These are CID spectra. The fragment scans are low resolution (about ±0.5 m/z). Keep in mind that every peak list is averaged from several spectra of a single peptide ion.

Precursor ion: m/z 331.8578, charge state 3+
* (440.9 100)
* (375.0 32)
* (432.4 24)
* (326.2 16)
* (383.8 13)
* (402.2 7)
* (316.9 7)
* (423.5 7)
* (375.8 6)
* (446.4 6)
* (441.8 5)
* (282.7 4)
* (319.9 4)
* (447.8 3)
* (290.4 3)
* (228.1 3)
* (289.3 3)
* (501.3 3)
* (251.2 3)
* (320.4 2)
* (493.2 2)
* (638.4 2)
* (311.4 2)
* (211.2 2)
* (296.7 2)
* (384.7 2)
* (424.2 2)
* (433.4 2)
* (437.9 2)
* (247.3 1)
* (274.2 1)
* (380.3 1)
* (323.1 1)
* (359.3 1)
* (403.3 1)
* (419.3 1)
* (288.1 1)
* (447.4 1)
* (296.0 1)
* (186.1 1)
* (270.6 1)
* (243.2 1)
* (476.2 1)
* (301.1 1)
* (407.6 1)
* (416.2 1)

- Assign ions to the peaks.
  402.2 y3 +INR
501.3 y4 +V
251.2 y4++
319.9 y5++ +H
383.8 y6++ +Q
440.9 y7++ +N
228.1 b2 +IN
493.2 b4 +QH
432.4 y7-NH3++
326.2 p-H2O+++
403.3 y3 isotope

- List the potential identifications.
  INQHVINR, probability 99%

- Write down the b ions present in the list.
  b2 and b4.